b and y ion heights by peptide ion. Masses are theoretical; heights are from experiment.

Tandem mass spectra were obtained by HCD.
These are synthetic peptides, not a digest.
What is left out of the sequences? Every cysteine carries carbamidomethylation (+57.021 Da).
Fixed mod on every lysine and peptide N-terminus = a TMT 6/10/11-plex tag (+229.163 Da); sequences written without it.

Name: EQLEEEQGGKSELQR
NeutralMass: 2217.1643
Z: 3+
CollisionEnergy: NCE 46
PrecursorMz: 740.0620
mz: [175.119, 303.178, 359.213, 416.262, 487.271, 523.811, 545.304, 552.322, 600.355, 616.351, 632.336, 729.398, 745.394, 793.925, 837.441, 858.441, 987.483, 1046.616, 1103.637, 1115.542, 1172.563, 1229.585, 1231.696, 1360.738, 1489.781, 1618.823]
intensity: [59, 10, 65, 26, 100, 3, 7, 3, 52, 4, 15, 59, 4, 3, 3, 36, 17, 4, 7, 5, 4, 6, 6, 4, 2, 3]
label: ["y(1)", "y(2)", "b(1)", "y(3)", "b(2)", "y(7)^2", "y(4)", "y(8)^2", "b(3)", "y(9)^2", "y(5)", "b(4)", "y(11)^2", "b(10)^2", "b(11)^2", "b(5)", "b(6)", "y(7)", "y(8)", "b(7)", "b(8)", "b(9)", "y(9)", "y(10)", "y(11)", "y(12)"]

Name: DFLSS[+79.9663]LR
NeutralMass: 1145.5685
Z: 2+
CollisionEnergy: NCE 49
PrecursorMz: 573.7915
mz: [175.119, 288.203, 345.197, 492.266, 605.350, 692.382]
intensity: [99, 24, 100, 95, 33, 5]
label: ["y(1)", "y(2)", "b(1)", "b(2)", "b(3)", "b(4)"]

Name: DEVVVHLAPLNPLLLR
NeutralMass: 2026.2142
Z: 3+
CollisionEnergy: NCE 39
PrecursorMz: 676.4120
mz: [175.119, 288.203, 345.197, 401.287, 454.756, 474.240, 511.298, 546.816, 573.308, 611.424, 672.377, 725.467, 771.445, 838.551, 908.504, 935.604, 1006.641, 1119.725]
intensity: [22, 6, 8, 3, 92, 22, 11, 8, 44, 17, 83, 8, 100, 6, 6, 50, 28, 11]
label: ["y(1)", "y(2)", "b(1)", "y(3)", "b(6)^2", "b(2)", "b(7)^2", "b(8)^2", "b(3)", "y(5)", "b(4)", "y(6)", "b(5)", "y(7)", "b(6)", "y(8)", "y(9)", "y(10)"]

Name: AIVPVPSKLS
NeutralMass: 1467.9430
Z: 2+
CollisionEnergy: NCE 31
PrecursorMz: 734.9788
mz: [301.207, 380.742, 414.291, 478.803, 513.360, 528.337, 576.392, 610.413, 625.915, 682.458, 709.481, 760.477, 859.545, 956.598, 1055.666, 1168.750]
intensity: [29, 3, 62, 1, 100, 2, 2, 2, 15, 23, 15, 36, 2, 55, 12, 5]
label: ["b(1)", "y(5)^2", "b(2)", "y(7)^2", "b(3)", "y(8)^2", "y(3)", "b(4)", "b(8)^2", "b(9)^2", "b(5)", "y(5)", "y(6)", "y(7)", "y(8)", "y(9)"]

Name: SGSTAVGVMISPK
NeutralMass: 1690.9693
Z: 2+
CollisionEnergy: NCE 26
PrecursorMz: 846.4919
mz: [317.202, 374.224, 376.276, 461.256, 473.328, 560.361, 562.303, 633.341, 673.445, 732.409, 789.430, 804.485, 888.499, 903.553, 960.575, 1019.539, 1059.643, 1130.681, 1132.623, 1219.655, 1231.728]
intensity: [8, 4, 26, 9, 100, 62, 10, 30, 19, 52, 19, 31, 41, 7, 46, 34, 18, 8, 42, 58, 4]
label: ["b(1)", "b(2)", "y(1)", "b(3)", "y(2)", "y(3)", "b(4)", "b(5)", "y(4)", "b(6)", "b(7)", "y(5)", "b(8)", "y(6)", "y(7)", "b(9)", "y(8)", "y(9)", "b(10)", "b(11)", "y(10)"]

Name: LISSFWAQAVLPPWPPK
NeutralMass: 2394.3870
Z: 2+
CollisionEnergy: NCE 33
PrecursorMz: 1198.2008
mz: [343.254, 376.276, 456.338, 473.328, 543.370, 570.381, 630.402, 756.461, 777.471, 853.513, 950.566, 963.550, 1034.587, 1063.650, 1162.646, 1233.683, 1332.751, 1361.814, 1432.851, 1445.835]
intensity: [8, 29, 10, 11, 6, 100, 9, 11, 20, 8, 87, 18, 20, 8, 25, 37, 47, 1, 1, 41]
label: ["b(1)", "y(1)", "b(2)", "y(2)", "b(3)", "y(3)", "b(4)", "y(4)", "b(5)", "y(5)", "y(6)", "b(6)", "b(7)", "y(7)", "b(8)", "b(9)", "b(10)", "y(10)", "y(11)", "b(11)"]

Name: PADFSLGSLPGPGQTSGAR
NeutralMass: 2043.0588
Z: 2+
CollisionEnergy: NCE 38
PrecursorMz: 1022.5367
mz: [175.119, 246.156, 303.178, 327.223, 390.210, 398.260, 491.257, 513.287, 619.316, 660.355, 676.337, 747.387, 773.390, 830.411, 860.472, 917.493, 927.464, 1004.525, 1040.548, 1117.609, 1127.580, 1184.602, 1271.683, 1297.686, 1384.718, 1531.786, 1646.813]
intensity: [19, 2, 5, 2, 9, 20, 6, 100, 2, 14, 2, 19, 6, 4, 9, 10, 36, 22, 5, 10, 4, 11, 2, 5, 6, 14, 2]
label: ["y(1)", "y(2)", "y(3)", "b(1)", "y(4)", "b(2)", "y(5)", "b(3)", "y(6)", "b(4)", "y(7)", "b(5)", "y(8)", "y(9)", "b(6)", "b(7)", "y(10)", "b(8)", "y(11)", "b(9)", "y(12)", "y(13)", "b(11)", "y(14)", "y(15)", "y(16)", "y(17)"]

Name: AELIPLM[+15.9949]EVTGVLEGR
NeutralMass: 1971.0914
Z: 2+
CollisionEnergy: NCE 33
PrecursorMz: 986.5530
mz: [175.119, 232.140, 301.207, 361.183, 430.250, 474.267, 543.334, 630.357, 656.418, 658.848, 731.405, 830.473, 866.555, 959.516, 1106.551, 1142.633, 1241.701, 1316.688, 1429.772]
intensity: [3, 11, 13, 2, 33, 3, 67, 5, 100, 2, 3, 8, 5, 4, 2, 2, 2, 30, 3]
label: ["y(1)", "y(2)", "b(1)", "y(3)", "b(2)", "y(4)", "b(3)", "y(6)", "b(4)", "y(12)^2", "y(7)", "y(8)", "b(6)", "y(9)", "y(10)", "b(8)", "b(9)", "y(12)", "y(13)"]

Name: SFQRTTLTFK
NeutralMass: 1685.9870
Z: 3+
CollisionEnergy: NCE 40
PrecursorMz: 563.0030
mz: [317.202, 374.719, 376.276, 425.243, 464.271, 475.766, 523.344, 532.309, 582.832, 592.329, 624.392, 656.367, 685.903, 737.476, 838.524, 939.571, 1164.657]
intensity: [34, 28, 94, 6, 43, 9, 83, 6, 11, 38, 100, 11, 11, 42, 21, 25, 6]
label: ["b(1)", "b(4)^2", "y(1)", "b(5)^2", "b(2)", "b(6)^2", "y(2)", "b(7)^2", "b(8)^2", "b(3)", "y(3)", "b(9)^2", "y(9)^2", "y(4)", "y(5)", "y(6)", "b(8)"]